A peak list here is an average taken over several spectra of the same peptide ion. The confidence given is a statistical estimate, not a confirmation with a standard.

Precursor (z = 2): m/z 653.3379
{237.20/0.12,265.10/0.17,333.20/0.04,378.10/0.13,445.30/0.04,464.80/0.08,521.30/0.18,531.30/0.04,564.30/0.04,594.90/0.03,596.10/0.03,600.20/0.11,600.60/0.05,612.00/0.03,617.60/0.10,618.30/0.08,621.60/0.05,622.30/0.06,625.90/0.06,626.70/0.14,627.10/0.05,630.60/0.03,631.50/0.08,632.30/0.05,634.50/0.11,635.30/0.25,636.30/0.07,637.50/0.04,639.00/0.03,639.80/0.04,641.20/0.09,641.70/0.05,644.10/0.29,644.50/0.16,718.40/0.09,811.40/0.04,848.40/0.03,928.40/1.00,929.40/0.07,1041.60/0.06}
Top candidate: TYIPLPDETTR, 0.99
PTMs: none; Monoisotopic mass: 1304.6612 Da; Species: Schizosaccharomyces pombe
What each peak is: 928.40: y8+ | 644.10: p-H2O++ | 521.30: y9++ | 265.10: b2+ | 378.10: b3+ | 237.20: a2+ | 718.40: y6+ | 464.80: y8++ | 1041.60: y9+

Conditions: Species sampled: Schizosaccharomyces pombe. Acquired with CID fragmentation. Fragment m/z values are accurate only to about 0.5.